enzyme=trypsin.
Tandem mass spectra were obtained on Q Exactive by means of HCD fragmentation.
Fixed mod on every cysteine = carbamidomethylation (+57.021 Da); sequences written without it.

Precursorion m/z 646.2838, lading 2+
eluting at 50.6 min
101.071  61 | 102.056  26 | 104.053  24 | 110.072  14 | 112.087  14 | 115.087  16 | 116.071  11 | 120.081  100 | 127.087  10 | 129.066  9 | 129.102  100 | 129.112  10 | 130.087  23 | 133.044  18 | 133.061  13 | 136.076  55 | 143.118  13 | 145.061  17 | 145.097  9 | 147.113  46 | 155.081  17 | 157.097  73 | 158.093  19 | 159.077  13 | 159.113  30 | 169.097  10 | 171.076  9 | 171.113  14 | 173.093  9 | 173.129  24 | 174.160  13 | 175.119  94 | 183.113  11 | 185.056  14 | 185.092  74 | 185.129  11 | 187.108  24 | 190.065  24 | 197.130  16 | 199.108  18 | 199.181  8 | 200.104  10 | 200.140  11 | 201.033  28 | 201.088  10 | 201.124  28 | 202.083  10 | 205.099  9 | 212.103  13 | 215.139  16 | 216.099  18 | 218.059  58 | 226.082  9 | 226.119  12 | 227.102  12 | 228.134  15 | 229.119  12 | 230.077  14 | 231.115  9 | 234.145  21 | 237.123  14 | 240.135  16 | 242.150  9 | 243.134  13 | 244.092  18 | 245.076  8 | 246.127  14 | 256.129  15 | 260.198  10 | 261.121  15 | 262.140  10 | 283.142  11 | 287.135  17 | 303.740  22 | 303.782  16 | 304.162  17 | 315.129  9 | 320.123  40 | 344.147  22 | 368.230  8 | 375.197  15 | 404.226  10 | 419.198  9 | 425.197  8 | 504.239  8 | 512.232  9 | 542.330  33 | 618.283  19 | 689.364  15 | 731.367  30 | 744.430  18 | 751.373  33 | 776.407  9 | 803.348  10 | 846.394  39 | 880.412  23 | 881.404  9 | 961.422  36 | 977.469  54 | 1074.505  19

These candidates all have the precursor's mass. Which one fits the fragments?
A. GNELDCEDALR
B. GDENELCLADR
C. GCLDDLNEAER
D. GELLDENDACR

Option C. Matched b and y ion counts: 1 for A, 1 for B, 10 for C and 1 for D.

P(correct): 99%
Fragment ions:
175.12 y(1)
304.16 y(2)
375.20 y(3)
504.24 y(4)
618.28 y(5)
731.37 y(6)
846.39 y(7)
961.42 y(8)
1074.51 y(9)
218.06 b(2)
158.09 y(1)-NH3
287.14 y(2)-NH3
190.07 a(2)
102.06 Imm-E
112.09 Imm-R-NH3
129.11 Imm-R
133.04 Imm-C(cam)